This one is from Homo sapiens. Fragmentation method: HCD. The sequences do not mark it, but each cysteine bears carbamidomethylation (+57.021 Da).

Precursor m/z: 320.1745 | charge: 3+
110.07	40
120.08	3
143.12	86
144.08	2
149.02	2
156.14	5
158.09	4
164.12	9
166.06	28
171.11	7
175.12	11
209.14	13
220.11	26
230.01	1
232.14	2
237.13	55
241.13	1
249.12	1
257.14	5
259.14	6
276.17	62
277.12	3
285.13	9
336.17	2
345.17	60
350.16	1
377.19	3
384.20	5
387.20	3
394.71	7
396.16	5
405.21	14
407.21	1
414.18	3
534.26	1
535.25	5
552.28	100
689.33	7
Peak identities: y1 +R 175.12, y2 +T 276.17, y3 +E 405.21, y4 +F 552.28, y5 +H 689.33, y5^2+ 345.17, y6^2+ +V 394.71, b2 +GI 171.11, y1-NH3 158.09, y2-NH3 259.14, y3-H2O 387.20, y4-H2O 534.26, y4-NH3 535.25, y5-H2O^2+ 336.17, a2 143.12, int VH-CO 209.14, int VH 237.13, int FE-CO 249.12, int HF-CO 257.14, int FE 277.12, int HF 285.13, int VHF 384.20, int HFE-H2O 396.16, int HFE 414.18, imm(H) 110.07, imm(F) 120.08
Top hit: GIVHFETR (99%)
Mods: none | Chemical formula: C43H67N13O12 | Calculated monoisotopic mass: 957.5032 Da | Bonds covered: 6 of 7 | From protein: COP9 signalosome complex subunit 4 (COPS4, Q9BT78) | Protein positions: 357-364 | Observed mass: 957.502 Da | Stretches of unproven order: G1-I2